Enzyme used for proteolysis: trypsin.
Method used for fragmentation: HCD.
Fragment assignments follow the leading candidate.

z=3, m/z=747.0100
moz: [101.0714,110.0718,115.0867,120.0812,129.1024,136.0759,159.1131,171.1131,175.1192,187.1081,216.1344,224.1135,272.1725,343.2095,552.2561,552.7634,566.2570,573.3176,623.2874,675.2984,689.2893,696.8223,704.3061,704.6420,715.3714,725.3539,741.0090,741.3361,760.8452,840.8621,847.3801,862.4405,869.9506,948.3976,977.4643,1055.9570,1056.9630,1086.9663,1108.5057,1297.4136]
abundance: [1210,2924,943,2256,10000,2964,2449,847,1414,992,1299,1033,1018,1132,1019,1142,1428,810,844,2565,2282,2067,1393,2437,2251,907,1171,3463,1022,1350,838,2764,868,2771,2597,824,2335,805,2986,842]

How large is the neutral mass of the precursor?
(m/z − 1.00728) × 3 = 2238.008 Da.

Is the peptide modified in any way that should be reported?
No modification to report.

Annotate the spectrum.
- y1, 175.1192
- y2, 272.1725
- y3, 343.2095
- y7, 715.3714
- y8, 862.4405
- y9, 977.4643
- y10, 1108.5057
- y11^2, 623.2874
- y12^2, 696.8223
- y17^2, 948.3976
- y18^3, 675.2984
- y19^2, 1055.9570
- y19^3, 704.3061
- b2, 216.1344
- b8, 847.3801
- b10^2, 566.2570
- b12^2, 689.2893
- prec-H2O^3, 741.0090
- prec-NH3^3, 741.3361
- internal AV, 171.1131
- H immonium, 110.0718
- F immonium, 120.0812
- y19^3 M+1, 704.6420

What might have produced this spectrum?
1. KSKGESDDFHMDFDSAVAPR	confident, 99%